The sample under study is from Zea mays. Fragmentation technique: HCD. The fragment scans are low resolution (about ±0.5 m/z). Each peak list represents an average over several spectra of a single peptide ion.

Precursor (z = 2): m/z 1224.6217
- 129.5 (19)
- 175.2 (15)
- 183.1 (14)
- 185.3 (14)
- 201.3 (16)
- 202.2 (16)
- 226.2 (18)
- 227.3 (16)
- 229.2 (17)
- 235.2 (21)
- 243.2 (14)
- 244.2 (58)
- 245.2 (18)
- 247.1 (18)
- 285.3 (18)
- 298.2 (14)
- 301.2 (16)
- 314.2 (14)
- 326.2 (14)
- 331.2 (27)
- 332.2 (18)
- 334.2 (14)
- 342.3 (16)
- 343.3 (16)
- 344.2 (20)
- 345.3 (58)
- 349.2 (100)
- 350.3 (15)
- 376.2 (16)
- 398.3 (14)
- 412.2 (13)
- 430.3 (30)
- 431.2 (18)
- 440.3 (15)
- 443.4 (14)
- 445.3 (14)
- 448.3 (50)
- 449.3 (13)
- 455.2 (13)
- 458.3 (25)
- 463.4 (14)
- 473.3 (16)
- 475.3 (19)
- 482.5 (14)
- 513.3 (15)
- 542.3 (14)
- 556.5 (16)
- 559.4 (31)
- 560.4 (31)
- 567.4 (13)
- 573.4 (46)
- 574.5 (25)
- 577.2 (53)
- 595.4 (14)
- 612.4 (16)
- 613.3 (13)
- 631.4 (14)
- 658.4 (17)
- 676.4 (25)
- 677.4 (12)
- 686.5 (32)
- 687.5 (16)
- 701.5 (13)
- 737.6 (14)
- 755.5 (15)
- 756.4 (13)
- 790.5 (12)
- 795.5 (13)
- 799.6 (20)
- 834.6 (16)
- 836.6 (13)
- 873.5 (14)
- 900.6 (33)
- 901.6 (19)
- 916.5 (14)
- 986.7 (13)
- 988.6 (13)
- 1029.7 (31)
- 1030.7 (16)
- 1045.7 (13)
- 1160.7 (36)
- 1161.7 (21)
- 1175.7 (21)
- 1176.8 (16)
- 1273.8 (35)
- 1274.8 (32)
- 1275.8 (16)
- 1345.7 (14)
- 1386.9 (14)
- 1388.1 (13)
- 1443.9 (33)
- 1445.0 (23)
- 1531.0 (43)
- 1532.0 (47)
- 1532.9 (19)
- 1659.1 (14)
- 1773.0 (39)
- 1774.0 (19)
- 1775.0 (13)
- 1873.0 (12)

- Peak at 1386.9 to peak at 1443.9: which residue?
  A residue mass of 57.0, that of glycine (G), matches the observed gap of 57.0.

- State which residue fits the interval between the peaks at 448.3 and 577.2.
  The gap equals 128.9 and corresponds to glutamate (E), which has a residue mass of 129.0.

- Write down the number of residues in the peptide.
  22 residues in total.

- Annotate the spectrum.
  * 226.2 = y2-H2O
* 244.2 = y2
* 331.2 = b3-H2O
* 345.3 = y3
* 349.2 = b3
* 350.3 = b3 M+1
* 430.3 = b4-H2O
* 448.3 = b4
* 449.3 = b4 M+1
* 458.3 = y4
* 559.4 = b5-H2O
* 560.4 = b5-NH3
* 573.4 = y5
* 577.2 = b5
* 658.4 = b6-H2O
* 676.4 = b6
* 677.4 = b6 M+1
* 686.5 = y6
* 687.5 = y6 M+1
* 790.5 = b7
* 799.6 = y7
* 900.6 = y8
* 901.6 = y8 M+1
* 988.6 = b9-NH3
* 1029.7 = y9
* 1030.7 = y9 M+1
* 1160.7 = y10
* 1161.7 = y10 M+1
* 1175.7 = b11
* 1176.8 = b11 M+1
* 1273.8 = y11
* 1274.8 = y11 M+1
* 1386.9 = y12
* 1388.1 = y12 M+1
* 1443.9 = y13
* 1445.0 = y13 M+1
* 1531.0 = y14
* 1532.0 = y14 M+1
* 1659.1 = y15
* 1773.0 = y16
* 1774.0 = y16 M+1

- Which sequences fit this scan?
  1) NSM[+15.9949]VEVNQSGLLMETLIDITPK 0.99

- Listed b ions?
  b3, b4, b5, b6, b7 and b11.

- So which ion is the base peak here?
  The signal at m/z 349.2 corresponds to b3, namely the first 3 residues (NSM), charge 1+.

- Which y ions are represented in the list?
  y2, y3, y4, y5, y6, y7, y8, y9, y10, y11, y12, y13, y14, y15 and y16.